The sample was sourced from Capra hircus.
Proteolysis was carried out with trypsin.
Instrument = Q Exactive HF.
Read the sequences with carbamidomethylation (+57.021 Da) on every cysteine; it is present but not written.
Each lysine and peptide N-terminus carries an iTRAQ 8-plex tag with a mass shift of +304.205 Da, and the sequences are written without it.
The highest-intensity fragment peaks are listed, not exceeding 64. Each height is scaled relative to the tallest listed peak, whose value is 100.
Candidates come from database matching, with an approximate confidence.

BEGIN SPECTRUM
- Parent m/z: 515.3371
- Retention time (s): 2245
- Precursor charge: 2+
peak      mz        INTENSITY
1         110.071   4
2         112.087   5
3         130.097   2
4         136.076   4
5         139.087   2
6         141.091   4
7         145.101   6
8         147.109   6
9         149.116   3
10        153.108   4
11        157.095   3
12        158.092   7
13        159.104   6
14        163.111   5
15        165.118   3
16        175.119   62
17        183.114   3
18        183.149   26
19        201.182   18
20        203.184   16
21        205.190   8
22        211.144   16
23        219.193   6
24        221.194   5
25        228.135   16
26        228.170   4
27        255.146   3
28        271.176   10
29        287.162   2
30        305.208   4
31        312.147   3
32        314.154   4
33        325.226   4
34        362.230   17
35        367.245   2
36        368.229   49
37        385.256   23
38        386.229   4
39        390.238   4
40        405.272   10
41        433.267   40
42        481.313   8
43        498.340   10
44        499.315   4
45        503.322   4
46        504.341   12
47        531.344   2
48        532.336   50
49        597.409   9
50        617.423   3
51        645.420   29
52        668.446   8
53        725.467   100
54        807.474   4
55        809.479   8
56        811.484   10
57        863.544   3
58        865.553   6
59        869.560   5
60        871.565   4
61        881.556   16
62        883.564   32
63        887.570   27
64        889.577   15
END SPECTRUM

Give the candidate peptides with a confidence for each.
GAVLPIR
Estimated confidence: 0.95

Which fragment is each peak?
[(175.119, "y1"), (532.336, "b3"), (368.229, "y3-NH3"), (433.267, "b2"), (645.420, "b4"), (183.149, "internal LP-CO"), (385.256, "y3"), (362.230, "b1"), (211.144, "internal LP"), (504.341, "a3"), (405.272, "a2"), (271.176, "y2-NH3"), (498.340, "y4"), (597.409, "y5"), (481.313, "y4-NH3"), (668.446, "y6"), (158.092, "y1-NH3"), (112.087, "immonium R-NH3"), (367.245, "y3-H2O")]